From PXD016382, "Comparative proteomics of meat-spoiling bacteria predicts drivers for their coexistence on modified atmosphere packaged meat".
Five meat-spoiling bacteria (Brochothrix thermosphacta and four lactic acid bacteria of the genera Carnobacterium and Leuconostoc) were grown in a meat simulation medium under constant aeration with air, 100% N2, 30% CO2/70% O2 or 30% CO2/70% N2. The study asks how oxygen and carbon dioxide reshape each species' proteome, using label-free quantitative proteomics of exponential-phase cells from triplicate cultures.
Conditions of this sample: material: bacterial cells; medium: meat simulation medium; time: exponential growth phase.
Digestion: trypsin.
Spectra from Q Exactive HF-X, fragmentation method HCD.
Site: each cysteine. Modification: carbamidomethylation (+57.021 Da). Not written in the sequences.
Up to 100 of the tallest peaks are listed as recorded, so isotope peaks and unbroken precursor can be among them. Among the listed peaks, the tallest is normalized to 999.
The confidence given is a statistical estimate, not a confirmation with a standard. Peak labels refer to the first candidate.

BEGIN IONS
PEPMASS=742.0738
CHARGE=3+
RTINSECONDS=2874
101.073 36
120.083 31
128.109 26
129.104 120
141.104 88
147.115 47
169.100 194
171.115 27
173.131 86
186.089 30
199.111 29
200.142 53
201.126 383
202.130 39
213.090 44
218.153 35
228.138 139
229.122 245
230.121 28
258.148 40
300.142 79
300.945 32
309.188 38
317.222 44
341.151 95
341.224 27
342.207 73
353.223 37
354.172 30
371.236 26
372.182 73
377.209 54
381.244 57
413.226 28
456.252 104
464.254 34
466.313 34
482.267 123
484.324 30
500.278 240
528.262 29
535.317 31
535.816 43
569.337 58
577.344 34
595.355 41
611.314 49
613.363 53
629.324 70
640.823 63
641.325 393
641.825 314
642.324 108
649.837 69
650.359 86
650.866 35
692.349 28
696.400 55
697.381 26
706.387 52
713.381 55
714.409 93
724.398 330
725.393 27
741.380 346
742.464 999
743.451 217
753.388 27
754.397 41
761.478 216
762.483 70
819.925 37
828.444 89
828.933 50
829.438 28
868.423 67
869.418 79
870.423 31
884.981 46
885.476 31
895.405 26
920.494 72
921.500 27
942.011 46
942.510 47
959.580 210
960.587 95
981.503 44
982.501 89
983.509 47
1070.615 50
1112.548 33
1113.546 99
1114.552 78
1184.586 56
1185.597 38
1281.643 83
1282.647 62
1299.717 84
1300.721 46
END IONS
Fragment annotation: 101.073: Imm-Q, 129.104: y1-H2O, 147.115: y1, 200.142: y2-H2O, 201.126: a2, 202.130: a2 isotope, 218.153: y2, 229.122: b2, 317.222: y3, 341.151: int PDQ, 341.224: int IIN, 342.207: b3, 381.244: y7++, 456.252: b4, 535.317: y10-H2O++, 535.816: y10-NH3++, 569.337: b5, 650.359: y12++, 650.866: y12++ isotope, 761.478: y7, 762.483: y7 isotope, 819.925: y16-NH3++, 828.444: y16++, 884.981: y17++, 885.476: y17++ isotope, 942.011: y18++, 942.510: y18++ isotope, 959.580: y9, 960.587: y9 isotope, 1070.615: y10-NH3, 1299.717: y12, 1300.721: y12 isotope
First choice: DIINLGQGNPDQPTPPHIVAK (99%)
Modifications: none; Formula: C98H158N28O31; Precursor mass error: +15.6 ppm; Matched intensity: 30%; Bonds covered: 10 of 20; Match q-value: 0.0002; Precursor neutral mass: 2223.200 Da; Order not shown by the fragments: D1-I2, G6-N9, P10-Q12, P13-T14, P15-I18
Probable second peptide in the scan: VTPAMLDNYVTEK, 2+, precursor 740.88. Ions: 377.209: y3, 753.388: y6, 868.423: y7, 981.503: y8, 1112.548: y9